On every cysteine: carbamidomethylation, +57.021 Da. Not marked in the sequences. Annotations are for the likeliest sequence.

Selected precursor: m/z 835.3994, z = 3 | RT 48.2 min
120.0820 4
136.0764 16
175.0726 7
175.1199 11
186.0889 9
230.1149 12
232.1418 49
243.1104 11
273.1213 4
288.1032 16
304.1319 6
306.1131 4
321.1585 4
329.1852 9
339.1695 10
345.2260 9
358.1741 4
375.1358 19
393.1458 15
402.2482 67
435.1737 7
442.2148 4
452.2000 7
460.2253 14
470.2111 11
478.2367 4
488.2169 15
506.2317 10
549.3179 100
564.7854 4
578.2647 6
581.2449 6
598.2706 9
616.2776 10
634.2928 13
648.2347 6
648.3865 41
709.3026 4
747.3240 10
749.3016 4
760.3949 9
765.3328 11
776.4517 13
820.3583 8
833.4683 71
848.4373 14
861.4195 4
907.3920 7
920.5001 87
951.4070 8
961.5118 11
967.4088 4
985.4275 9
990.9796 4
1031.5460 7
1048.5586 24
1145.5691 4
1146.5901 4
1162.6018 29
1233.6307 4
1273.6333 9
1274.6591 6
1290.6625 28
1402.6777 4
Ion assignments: [(175.1199, "y1 +R"), (232.1418, "y2 +G"), (345.2260, "y3 +L"), (402.2482, "y4 +G"), (549.3179, "y5 +F"), (648.3865, "y6 +V"), (776.4517, "y7 +Q"), (833.4683, "y8 +G"), (920.5001, "y9 +S"), (1048.5586, "y10 +Q"), (1162.6018, "y11 +N"), (1233.6307, "y12 +A"), (1290.6625, "y13 +G"), (760.3949, "y15(2+) +TQ"), (175.0726, "b2 +SS"), (306.1131, "b3 +M"), (393.1458, "b4 +S"), (506.2317, "b5 +L"), (634.2928, "b6 +Q"), (765.3328, "b7 +M"), (1145.5691, "y11-17"), (1273.6333, "y13-17"), (861.4195, "y17-18(2+)"), (990.9796, "y19-18(2+)"), (288.1032, "b3-18"), (375.1358, "b4-18"), (488.2169, "b5-18"), (616.2776, "b6-18"), (747.3240, "b7-18"), (967.4088, "b9-18"), (478.2367, "a5"), (186.0889, "internal QG"), (230.1149, "internal TQ"), (243.1104, "internal NQ"), (273.1213, "internal QSG"), (329.1852, "internal SLQ"), (358.1741, "internal TQGA"), (460.2253, "internal MSLQ"), (120.0820, "immonium F"), (136.0764, "immonium Y")]
Candidate: SSMSLQMGYTQGANQSGQVFGLGR
Estimated confidence: 0.99
Runners-up: none in contention
Modifications: none | Formula: C104H166N32O36S2 | Explained intensity: 83% | Source protein: Calponin-2 (CNN2, Q99439) | Protein positions: 243-266 | Taxon: Homo sapiens | Measured neutral mass: 2503.176 Da | Order not shown by the fragments: G8-Y9, T10-Q11

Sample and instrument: The sample was taken from Homo sapiens. Fragmentation was carried out by HCD.